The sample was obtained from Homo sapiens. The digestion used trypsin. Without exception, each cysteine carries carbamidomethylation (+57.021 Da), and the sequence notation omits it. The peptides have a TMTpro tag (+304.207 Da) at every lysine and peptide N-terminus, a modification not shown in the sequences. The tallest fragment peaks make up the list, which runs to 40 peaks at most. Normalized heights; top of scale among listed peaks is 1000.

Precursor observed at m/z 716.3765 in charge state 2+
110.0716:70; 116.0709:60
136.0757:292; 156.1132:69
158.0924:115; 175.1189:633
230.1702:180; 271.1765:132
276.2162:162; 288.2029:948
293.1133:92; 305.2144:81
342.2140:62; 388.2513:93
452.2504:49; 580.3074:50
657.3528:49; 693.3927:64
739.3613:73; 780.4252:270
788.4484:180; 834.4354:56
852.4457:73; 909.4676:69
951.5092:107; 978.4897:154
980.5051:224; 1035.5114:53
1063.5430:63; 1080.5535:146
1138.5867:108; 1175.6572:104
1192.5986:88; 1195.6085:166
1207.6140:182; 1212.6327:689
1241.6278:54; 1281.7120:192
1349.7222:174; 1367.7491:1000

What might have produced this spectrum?
1. M[Oxidation]AESLYEIR, very strong, 99%

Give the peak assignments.
136.0757: Y immonium; 158.0924: y_1-NH3; 175.1189: y_1; 271.1765: y_2-NH3; 288.2029: y_2; 293.1133: internal YE; 305.2144: cleaved tag; 452.2504: b_1; 580.3074: y_4; 693.3927: y_5; 739.3613: b_4; 780.4252: y_6; 788.4484: b_5-CH4SO; 834.4354: b_5-H2O; 852.4457: b_5; 909.4676: y_7; 951.5092: b_6-CH4SO; 980.5051: y_8; 1080.5535: b_7-CH4SO

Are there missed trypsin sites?
No, none.

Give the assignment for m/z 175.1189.
Ion: y_1. m/z: 175.1189. Corresponds to the last residue (R), charge 1+.